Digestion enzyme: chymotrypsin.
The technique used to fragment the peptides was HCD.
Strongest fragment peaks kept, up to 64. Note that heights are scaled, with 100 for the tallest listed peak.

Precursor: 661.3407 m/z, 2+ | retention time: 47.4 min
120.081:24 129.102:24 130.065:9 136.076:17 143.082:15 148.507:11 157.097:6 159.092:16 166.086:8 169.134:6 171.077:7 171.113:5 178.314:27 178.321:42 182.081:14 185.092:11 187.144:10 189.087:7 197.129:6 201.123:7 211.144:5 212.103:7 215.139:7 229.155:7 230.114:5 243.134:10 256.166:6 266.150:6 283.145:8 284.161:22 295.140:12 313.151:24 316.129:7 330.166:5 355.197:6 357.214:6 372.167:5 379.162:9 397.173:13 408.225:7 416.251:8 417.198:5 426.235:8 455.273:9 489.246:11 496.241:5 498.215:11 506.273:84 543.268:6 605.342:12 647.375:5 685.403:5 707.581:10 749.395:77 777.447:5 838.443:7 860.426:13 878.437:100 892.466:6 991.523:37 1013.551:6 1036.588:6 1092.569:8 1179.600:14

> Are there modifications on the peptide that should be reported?
Yes, the peptide has deamidation on Q6.

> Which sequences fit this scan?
{"AASTLQ[Deamidated]SGVPSRF": "very high"}

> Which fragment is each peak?
120.081 (imm F); 129.102 (internal GV-CO); 143.082 (b2); 157.097 (internal GV); 166.086 (y1); 169.134 (internal VP-CO); 171.077 (internal ST-H2O); 185.092 (internal PS); 187.144 (internal TL-CO); 189.087 (internal ST); 197.129 (internal VP); 212.103 (b3-H2O); 215.139 (internal TL); 230.114 (b3); 243.134 (internal LQ[Deamidated]); 266.150 (internal VPS-H2O); 284.161 (internal VPS); 313.151 (b4-H2O); 330.166 (internal LQ[Deamidated]S); 426.235 (b5-H2O); 489.246 (y4-NH3); 506.273 (y4); 605.342 (y5); 749.395 (y7); 860.426 (y8-H2O); 878.437 (y8); 991.523 (y9); 1092.569 (y10); 1179.600 (y11)

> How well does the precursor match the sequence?
Compared with the calculated m/z (661.3410), the error amounts to -0.4 ppm.

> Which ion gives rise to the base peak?
The peak at m/z 878.437 comes from y8, that is, the last 8 residues (QSGVPSRF), charge 1+.

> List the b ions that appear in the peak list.
b2 and b3.